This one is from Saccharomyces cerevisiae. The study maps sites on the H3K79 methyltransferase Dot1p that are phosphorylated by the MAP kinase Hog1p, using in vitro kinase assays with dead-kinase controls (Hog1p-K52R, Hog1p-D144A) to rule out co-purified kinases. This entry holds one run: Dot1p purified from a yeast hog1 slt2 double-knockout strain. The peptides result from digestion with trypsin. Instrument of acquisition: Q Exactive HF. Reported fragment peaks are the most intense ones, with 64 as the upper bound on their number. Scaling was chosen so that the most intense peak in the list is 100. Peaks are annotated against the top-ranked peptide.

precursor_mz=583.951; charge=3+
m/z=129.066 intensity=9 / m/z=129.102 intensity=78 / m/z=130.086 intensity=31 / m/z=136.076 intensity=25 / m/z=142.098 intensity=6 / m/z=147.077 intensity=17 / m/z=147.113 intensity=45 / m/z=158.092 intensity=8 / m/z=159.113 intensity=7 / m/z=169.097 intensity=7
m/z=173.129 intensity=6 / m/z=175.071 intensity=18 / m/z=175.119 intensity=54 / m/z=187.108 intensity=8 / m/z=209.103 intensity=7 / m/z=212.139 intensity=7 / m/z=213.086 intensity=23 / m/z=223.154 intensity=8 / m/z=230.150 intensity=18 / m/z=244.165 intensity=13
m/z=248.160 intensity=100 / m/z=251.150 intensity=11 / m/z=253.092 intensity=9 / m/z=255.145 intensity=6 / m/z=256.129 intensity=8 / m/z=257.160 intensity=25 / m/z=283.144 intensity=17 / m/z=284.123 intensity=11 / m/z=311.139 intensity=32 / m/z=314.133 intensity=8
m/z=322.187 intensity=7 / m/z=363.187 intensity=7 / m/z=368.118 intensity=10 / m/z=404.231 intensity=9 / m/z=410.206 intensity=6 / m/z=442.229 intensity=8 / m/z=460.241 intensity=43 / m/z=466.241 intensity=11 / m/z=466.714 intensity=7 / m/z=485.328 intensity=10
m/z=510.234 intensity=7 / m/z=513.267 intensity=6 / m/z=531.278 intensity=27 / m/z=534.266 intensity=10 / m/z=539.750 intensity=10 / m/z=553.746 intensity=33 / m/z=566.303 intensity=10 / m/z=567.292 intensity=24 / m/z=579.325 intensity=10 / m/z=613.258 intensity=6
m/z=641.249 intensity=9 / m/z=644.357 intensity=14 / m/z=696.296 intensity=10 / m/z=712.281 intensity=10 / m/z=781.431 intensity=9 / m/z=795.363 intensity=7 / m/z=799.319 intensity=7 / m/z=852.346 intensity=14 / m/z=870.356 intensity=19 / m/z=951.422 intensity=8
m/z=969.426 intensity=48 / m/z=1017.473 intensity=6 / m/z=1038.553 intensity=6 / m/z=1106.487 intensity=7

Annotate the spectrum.
y(1) +K = 147.11, y(2) +T = 248.16, y(3) +D = 363.19, y(4) +P = 460.24, y(5) +A = 531.28, y(6) +I = 644.36, y(10) = 1038.55, b(2) +SS = 175.07, b(6) = 641.25, b(7) +A = 712.28, b(8) +S = 799.32, b(9) +A = 870.36, b(10) +V = 969.43, b(11) +H = 1106.49, b(11)²⁺ = 553.75, y(1)-H2O = 129.10, y(1)-NH3 = 130.09, y(2)-H2O = 230.15, y(4)-H2O = 442.23, y(5)-H2O = 513.27, b(3)-H2O = 256.13, b(9)-H2O = 852.35, b(10)-H2O = 951.42, a(2) = 147.08, a(6) = 613.26, internal SV-CO = 159.11, internal AP = 169.10, internal SV = 187.11, internal HA = 209.10, internal PD = 213.09, internal HI-CO = 223.15, internal HI = 251.15, internal DH = 253.09, internal APD = 284.12, internal PDT = 314.13, internal HIA = 322.19, internal DDH = 368.12

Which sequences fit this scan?
SSVDDHASAVHIAPDTK
Estimated confidence: 0.99
Other contenders: none

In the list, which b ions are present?
b2, b6, b7, b8, b9, b10 and b11.

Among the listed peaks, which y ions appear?
y1, y2, y3, y4, y5, y6 and y10.

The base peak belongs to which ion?
Identity of m/z 248.160: y(2) - the last 2 residues (TK), charge 1+.